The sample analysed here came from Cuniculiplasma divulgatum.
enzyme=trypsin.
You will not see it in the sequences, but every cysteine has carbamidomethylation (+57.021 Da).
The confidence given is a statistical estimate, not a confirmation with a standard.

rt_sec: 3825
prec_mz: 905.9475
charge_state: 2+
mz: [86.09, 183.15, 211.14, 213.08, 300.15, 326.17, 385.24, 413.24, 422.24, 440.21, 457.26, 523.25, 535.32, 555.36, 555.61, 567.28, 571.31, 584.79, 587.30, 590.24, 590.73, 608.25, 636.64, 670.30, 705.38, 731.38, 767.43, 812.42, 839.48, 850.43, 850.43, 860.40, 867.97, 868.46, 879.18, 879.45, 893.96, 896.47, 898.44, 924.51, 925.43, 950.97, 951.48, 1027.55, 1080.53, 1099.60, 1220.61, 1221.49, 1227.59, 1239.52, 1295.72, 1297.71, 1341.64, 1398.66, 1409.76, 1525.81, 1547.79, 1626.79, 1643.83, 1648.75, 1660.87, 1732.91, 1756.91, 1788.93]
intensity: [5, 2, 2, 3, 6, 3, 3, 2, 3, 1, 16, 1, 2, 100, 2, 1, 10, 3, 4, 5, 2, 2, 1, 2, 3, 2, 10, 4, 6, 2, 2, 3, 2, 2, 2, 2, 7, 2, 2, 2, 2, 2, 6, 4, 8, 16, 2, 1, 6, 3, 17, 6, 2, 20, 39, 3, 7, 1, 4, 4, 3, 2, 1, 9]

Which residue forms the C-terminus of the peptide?
The residue is lysine (K).

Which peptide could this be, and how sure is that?
IADIGNFETGEEIFQK - 99%

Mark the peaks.
1398.66 y12 | 1080.53 y9 | 951.48 y8 | 300.15 b3 | 1227.59 y10 | 422.24 y3 | 1341.64 y11 | 850.43 y7 | 731.38 b7 | 535.32 y4 | 413.24 b4 | 1626.79 y14 | 567.28 b6-NH3

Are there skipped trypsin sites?
Zero.